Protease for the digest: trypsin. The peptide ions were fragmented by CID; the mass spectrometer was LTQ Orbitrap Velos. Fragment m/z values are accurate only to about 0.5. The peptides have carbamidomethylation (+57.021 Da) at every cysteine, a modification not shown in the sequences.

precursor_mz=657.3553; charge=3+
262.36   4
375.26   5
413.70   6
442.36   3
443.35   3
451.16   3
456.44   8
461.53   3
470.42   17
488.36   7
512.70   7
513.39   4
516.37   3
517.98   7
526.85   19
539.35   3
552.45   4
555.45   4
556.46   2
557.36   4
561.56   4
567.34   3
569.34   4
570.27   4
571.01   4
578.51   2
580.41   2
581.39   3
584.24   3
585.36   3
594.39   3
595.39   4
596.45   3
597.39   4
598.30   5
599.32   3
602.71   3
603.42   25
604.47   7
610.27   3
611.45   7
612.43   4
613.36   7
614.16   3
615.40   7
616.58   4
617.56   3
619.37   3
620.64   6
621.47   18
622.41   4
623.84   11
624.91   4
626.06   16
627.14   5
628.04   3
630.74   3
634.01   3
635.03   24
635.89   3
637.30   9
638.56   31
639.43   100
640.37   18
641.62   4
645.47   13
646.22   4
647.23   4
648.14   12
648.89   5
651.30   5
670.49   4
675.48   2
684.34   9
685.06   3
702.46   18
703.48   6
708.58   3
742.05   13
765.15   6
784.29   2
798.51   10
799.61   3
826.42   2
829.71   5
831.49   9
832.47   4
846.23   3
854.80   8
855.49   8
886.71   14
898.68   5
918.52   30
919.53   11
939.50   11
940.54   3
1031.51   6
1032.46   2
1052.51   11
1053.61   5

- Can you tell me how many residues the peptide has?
  Residues: 17.

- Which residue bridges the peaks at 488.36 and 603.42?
  The interval measures 115.06 and matches aspartate (D), residue mass 115.03.

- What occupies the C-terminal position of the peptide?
  Arginine (R)

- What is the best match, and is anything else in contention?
  TPNEIRDIISEVDILSR (confidence 0.99)

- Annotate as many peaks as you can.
  375.26: y3 | 488.36: y4 | 603.42: y5 | 702.46: y6 | 831.49: y7 | 918.52: y8 | 1031.51: y9 | 886.71: y15++ | 623.84: y16+++ | 826.42: b7 | 939.50: b8 | 470.42: b8++ | 1052.51: b9 | 526.85: b9++ | 635.03: b11++ | 742.05: b13++ | 798.51: b14++ | 621.47: y11-H2O++ | 626.06: b11-H2O++ | 684.34: b12++ or y6-H2O | 604.47: y5 isotope | 703.48: y6 isotope | 832.47: y7 isotope | 919.53: y8 isotope | 940.54: b8 isotope | 1032.46: y9 isotope | 1053.61: b9 isotope

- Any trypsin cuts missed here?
  n = 1; after R6.